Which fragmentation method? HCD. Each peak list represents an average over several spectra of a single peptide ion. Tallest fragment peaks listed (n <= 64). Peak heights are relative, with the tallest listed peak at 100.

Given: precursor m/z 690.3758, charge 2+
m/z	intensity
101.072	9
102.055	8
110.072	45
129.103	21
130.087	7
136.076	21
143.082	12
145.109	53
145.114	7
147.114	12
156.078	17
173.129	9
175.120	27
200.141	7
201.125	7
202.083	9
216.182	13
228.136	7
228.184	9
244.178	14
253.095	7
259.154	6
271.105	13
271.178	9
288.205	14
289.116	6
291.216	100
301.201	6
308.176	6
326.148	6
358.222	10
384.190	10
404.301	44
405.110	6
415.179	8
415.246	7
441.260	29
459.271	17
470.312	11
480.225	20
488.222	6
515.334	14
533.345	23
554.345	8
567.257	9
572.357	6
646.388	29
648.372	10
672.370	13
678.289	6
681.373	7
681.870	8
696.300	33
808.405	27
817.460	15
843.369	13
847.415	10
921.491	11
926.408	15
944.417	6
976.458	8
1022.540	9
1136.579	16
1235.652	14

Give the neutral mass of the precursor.
M = (m/z − 1.00728) × 2 = 1378.737 Da.

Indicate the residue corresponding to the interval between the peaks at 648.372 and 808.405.
gap=160.033; residue=cysteine (C) with carbamidomethylation; residue mass=160.031

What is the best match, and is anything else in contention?
[+144.1021]-VNTIC[+57.0215]DEIK[+144.1021]
Estimated confidence: high, 99%

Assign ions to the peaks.
imm(E) (102.055), cleaved tag (145.109), a1 (216.182), b1 (244.178), y1 (291.216), b2 (358.222), y2 (404.301), C[+57.0215]DE internal (405.110), b3-H2O (441.260), b3 (459.271), y3-H2O (515.334), y3 (533.345), b4-H2O (554.345), b4 (572.357), y4 (648.372), prec-H2O²⁺ (681.373), prec-NH3²⁺ (681.870), y5 (808.405), b6 (847.415), y6 (921.491), b7 (976.458), y7 (1022.540), y8 (1136.579)

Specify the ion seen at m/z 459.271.
At m/z 459.271: b3, corresponding to the first 3 residues (VNT), charge 1+.

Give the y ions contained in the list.
y1, y2, y3, y4, y5, y6, y7 and y8.